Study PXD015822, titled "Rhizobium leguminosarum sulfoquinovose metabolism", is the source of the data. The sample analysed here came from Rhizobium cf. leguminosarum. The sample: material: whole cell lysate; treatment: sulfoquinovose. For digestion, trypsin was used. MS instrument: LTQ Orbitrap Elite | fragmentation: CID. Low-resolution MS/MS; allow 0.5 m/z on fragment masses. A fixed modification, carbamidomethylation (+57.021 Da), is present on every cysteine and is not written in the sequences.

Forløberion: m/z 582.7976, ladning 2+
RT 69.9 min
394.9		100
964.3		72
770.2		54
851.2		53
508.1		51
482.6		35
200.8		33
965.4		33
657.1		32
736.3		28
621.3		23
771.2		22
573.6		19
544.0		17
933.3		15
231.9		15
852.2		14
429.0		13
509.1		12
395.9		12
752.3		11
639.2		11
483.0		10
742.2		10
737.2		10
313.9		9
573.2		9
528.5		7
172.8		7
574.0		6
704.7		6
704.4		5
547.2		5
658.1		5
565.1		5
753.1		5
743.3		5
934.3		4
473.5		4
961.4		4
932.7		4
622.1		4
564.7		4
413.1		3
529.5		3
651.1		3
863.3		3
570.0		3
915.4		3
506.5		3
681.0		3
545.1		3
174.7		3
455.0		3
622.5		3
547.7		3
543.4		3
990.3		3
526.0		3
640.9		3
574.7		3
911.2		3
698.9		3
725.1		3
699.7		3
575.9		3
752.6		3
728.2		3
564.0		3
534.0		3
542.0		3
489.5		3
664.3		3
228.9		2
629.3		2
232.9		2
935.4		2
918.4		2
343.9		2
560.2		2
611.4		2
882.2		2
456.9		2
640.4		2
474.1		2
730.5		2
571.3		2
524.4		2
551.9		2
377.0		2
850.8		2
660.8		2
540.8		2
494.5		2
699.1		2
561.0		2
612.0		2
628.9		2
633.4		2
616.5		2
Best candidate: AELDDLIYGR [99%]
Formula: C51H81N13O18; Calculated mass: 1163.5823 Da; Error: -1.4 ppm; Matched intensity: 78%; Precursor neutral mass: 1163.581 Da
Fragment matches: 231.9 [y2]; 394.9 [y3]; 508.1 [y4]; 621.3 [y5]; 736.3 [y6]; 851.2 [y7]; 964.3 [y8]; 482.6 [y8++]; 200.8 [b2]; 313.9 [b3]; 429.0 [b4]; 544.0 [b5]; 657.1 [b6]; 770.2 [b7]; 933.3 [b8]; 990.3 [b9]; 377.0 [y3-H2O]; 526.0 [b5-H2O]; 639.2 [b6-H2O]; 752.3 [b7-H2O]; 915.4 [b8-H2O]; 172.8 [a2]; 742.2 [a7]; 573.6 [precursor-H2O++]; 395.9 [y3 iso1]; 509.1 [y4 iso1]; 545.1 [b5 iso1]; 622.1 [y5 iso1]; 640.4 [b6-H2O iso1]; 658.1 [b6 iso1]; 737.2 [y6 iso1]; 771.2 [b7 iso1]; 852.2 [y7 iso1]; 934.3 [b8 iso1]; 965.4 [y8 iso1]